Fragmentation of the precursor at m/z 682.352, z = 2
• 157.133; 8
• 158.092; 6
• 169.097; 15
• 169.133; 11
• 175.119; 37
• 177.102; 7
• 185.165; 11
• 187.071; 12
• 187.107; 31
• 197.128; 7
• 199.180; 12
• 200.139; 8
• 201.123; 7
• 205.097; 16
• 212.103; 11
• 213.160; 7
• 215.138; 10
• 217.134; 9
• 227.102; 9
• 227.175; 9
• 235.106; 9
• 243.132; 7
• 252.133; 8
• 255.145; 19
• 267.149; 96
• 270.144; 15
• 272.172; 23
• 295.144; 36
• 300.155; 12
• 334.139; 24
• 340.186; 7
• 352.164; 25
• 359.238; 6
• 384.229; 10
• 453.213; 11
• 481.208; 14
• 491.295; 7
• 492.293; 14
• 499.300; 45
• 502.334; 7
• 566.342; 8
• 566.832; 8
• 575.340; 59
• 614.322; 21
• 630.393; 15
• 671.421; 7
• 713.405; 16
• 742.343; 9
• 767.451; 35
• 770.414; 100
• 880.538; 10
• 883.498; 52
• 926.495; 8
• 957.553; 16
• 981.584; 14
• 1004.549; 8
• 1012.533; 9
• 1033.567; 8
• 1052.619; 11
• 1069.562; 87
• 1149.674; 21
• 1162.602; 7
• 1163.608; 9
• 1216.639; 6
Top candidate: FFGEIGVDNLPR
Estimated probability: 99%
Modifications: none
Elemental formula: C63H94N16O18
Matched intensity: 57%
Bond coverage: 9 of 11
From protein: Thiol:disulfide interchange protein, putative (SPO0331, Q5LXC1)
Location: 123-134
Organism: Ruegeria pomeroyi
Peaks accounted for: 175.119 y1; 272.172 y2; 499.300 y4; 614.322 y5; 770.414 y7; 883.498 y8; 1012.533 y9; 1069.562 y10; 1216.639 y11; 295.144 b2; 352.164 b3; 481.208 b4; 158.092 y1-NH3; 255.145 y2-NH3; 267.149 a2; 453.213 a4; 177.102 FG-CO internal; 187.071 GE internal; 205.097 FG internal; 215.138 EI-CO internal; 243.132 EI internal; 300.155 GEI internal; 334.139 FGE internal

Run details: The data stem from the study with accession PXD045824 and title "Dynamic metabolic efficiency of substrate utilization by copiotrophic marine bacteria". The study covers Alteromonas macleodii and Ruegeria pomeroyi DSS-3. Conditions of this sample: strain: DSS-3; material: cells; medium: glucose + acetate. Proteins were subjected to digestion with trypsin. MS used: Orbitrap Fusion.